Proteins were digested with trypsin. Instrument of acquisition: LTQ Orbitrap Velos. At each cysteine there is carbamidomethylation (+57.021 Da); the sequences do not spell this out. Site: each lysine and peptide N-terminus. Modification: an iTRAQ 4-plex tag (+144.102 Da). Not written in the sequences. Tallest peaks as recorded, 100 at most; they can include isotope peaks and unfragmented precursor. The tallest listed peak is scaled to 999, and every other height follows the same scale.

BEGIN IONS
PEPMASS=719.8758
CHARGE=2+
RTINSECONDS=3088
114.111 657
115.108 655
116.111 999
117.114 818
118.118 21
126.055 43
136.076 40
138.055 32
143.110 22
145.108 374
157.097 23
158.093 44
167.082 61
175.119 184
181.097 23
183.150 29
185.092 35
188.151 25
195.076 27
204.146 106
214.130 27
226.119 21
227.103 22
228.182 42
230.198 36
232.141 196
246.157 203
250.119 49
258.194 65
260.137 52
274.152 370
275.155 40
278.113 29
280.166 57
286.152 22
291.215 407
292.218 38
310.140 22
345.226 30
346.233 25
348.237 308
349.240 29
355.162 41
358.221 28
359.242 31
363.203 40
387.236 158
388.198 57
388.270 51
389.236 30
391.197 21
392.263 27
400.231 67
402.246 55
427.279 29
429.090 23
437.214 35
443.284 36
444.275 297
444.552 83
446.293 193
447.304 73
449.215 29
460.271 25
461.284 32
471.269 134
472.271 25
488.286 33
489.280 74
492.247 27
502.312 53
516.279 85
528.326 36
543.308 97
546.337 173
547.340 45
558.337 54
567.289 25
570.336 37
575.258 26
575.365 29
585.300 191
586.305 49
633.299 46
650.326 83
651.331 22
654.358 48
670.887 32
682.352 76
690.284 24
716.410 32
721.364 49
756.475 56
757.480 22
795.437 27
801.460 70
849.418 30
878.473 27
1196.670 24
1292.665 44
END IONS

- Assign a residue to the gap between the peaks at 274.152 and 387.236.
  The distance between the peaks is 113.084, which fits the residue mass of leucine or isoleucine (L/I), 113.084.

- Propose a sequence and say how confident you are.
  * ELES[Phospho]PLTPGK (0.99)

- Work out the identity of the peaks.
  291.215 (y1); 348.237 (y2); 546.337 (y4); 756.475 (y6); 274.152 (b1); 387.236 (b2); 516.279 (b3); 427.279 (y3-18); 528.326 (y4-18); 585.300 (b4-98); 682.352 (b5-98); 795.437 (b6-98); 246.157 (a1); 359.242 (a2); 488.286 (a3); 670.887 (p-98^2+); 145.108 (cleaved tag); 114.111 (reporter); 115.108 (reporter); 116.111 (reporter); 117.114 (reporter); 118.118 (reporter isotope); 275.155 (b1 isotope); 292.218 (y1 isotope); 349.240 (y2 isotope); 547.340 (y4 isotope); 586.305 (b4-98 isotope); 757.480 (y6 isotope)

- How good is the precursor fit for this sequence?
  The m/z calculates to 719.8753, so the error is +0.7 ppm.